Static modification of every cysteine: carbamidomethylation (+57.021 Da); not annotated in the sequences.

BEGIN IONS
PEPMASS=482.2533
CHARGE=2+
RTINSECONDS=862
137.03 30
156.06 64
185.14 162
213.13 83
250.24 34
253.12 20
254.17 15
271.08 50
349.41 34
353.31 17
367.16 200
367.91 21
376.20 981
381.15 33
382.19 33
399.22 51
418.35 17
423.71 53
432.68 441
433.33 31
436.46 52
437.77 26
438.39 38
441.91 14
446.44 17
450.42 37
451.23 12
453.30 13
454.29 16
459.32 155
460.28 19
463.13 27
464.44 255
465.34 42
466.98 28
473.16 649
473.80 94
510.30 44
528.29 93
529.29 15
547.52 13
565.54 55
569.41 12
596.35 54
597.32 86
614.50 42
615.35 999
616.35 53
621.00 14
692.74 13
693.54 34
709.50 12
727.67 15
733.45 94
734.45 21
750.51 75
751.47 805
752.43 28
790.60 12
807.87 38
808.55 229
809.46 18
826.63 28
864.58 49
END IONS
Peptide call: VLK[Label:13C(6)15N(2)]SEQDH
Estimated confidence: near certain
PTMs: a heavy SILAC label on K3
Formula: C34[13C]6H66N10[15N]2O15
Monoisotopic mass: 962.4913 Da
Matched intensity: 76%
Backbone bonds with an ion: 7 of 7
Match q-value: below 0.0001
Species: Staphylococcus aureus
Peak annotations:
156.06  y1
271.08  y2
399.22  y3
528.29  y4
615.35  y5
751.47  y6
376.20  y6++
864.58  y7
432.68  y7++
213.13  b2
349.41  b3
436.46  b4
565.54  b5
693.54  b6
808.55  b7
382.19  y3-NH3
510.30  y4-H2O
597.32  y5-H2O
733.45  y6-H2O
185.14  a2
473.16  precursor-H2O++
529.29  y4 isotope
616.35  y5 isotope
752.43  y6 isotope
809.46  b7 isotope

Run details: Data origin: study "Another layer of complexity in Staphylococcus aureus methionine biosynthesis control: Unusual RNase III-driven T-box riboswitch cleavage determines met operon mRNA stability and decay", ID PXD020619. Taxon: Staphylococcus aureus subsp. aureus str. Newman. Protein cleavage by trypsin. Fragmentation was carried out by CID. Low-resolution MS/MS; allow 0.5 m/z on fragment masses.